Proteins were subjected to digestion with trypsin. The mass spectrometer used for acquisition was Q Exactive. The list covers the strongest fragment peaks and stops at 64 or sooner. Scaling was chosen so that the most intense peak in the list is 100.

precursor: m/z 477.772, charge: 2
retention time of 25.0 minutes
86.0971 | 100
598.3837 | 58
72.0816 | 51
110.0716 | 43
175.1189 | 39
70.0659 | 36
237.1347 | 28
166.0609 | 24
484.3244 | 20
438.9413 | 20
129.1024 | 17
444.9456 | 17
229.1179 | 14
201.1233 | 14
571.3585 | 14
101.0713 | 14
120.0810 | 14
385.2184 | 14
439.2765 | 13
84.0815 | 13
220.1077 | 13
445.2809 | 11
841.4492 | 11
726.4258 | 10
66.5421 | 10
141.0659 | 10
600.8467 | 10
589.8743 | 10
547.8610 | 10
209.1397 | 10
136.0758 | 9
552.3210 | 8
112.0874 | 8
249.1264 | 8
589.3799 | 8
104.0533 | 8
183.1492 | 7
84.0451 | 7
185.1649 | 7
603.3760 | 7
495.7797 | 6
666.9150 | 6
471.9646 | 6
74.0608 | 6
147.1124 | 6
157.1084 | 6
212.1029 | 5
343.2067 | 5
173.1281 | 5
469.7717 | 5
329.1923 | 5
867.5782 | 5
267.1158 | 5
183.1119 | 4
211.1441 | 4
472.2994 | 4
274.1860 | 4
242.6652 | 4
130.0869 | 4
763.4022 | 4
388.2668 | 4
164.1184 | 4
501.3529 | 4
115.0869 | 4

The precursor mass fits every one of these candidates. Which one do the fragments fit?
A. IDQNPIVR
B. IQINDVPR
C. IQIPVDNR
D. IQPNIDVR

Answer: A, IDQNPIVR.

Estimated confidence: high
Matched peaks: 70.0659 [P immonium] | 72.0816 [V immonium] | 84.0451 [Q-17 immonium] | 86.0971 [L/I immonium] | 101.0713 [Q immonium] | 112.0874 [R-17 immonium] | 157.1084 [y1-18] | 175.1189 [y1] | 201.1233 [a2] | 229.1179 [b2] | 242.6652 [y4^2] | 274.1860 [y2] | 484.3244 [y4] | 726.4258 [y6] | 763.4022 [b7-17] | 841.4492 [y7]